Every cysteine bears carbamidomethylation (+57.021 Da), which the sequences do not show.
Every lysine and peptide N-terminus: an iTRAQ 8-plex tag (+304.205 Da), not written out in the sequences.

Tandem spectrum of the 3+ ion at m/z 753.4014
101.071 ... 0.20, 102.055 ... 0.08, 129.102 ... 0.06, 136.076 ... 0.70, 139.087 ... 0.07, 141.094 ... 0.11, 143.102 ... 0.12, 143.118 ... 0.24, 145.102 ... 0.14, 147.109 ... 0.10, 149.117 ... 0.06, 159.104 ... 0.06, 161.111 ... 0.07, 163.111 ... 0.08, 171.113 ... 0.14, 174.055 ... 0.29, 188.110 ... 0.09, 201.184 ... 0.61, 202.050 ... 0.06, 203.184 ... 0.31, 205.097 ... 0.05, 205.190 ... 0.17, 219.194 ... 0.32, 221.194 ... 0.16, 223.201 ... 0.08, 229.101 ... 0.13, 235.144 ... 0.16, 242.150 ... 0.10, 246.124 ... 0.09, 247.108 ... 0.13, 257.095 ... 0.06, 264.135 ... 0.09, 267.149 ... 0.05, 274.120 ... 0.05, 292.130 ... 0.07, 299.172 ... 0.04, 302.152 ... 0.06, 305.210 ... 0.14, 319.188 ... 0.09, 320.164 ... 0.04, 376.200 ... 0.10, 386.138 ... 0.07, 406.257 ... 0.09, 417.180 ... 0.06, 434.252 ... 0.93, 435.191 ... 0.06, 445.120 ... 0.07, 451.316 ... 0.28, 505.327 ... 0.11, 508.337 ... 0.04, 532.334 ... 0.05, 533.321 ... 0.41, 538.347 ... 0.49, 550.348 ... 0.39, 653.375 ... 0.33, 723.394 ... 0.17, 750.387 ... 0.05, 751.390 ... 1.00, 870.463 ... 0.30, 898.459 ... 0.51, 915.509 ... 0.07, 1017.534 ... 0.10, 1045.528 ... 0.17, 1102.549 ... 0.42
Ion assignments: 451.316 [y1]; 538.347 [y2]; 653.375 [y3]; 915.509 [y5]; 434.252 [b1]; 533.321 [b2]; 751.390 [b3]; 898.459 [b4]; 1045.528 [b5]; 1102.549 [b6]; 406.257 [a1]; 505.327 [a2]; 723.394 [a3]; 870.463 [a4]; 1017.534 [a5]; 143.118 [int. GL-CO]; 171.113 [int. GL]; 205.097 [int. FG]; 242.150 [int. LQ]; 264.135 [int. QY-CO]; 292.130 [int. QY]; 299.172 [int. GLQ]; 101.071 [immonium Q]; 102.055 [immonium E]; 136.076 [immonium Y]; 305.210 [intact tag]
Best hit: EVW[Dioxidation]FFGLQYVDSK
Posterior probability: 0.90
Monoisotopic mass: 2257.1880 Da
Explained intensity: 61%
Cleavages seen: 10 of 12
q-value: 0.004
Observed mass: 2257.182 Da
Order taken from the database: L7-Q8, Y9-V10

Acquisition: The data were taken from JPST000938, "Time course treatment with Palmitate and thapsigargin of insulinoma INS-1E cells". Organism(s): Rattus rattus. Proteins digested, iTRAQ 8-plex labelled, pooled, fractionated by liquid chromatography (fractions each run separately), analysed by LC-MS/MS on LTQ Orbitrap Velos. Digestion: trypsin. The measurements used LTQ Orbitrap Velos as the mass spectrometer and HCD for fragmentation.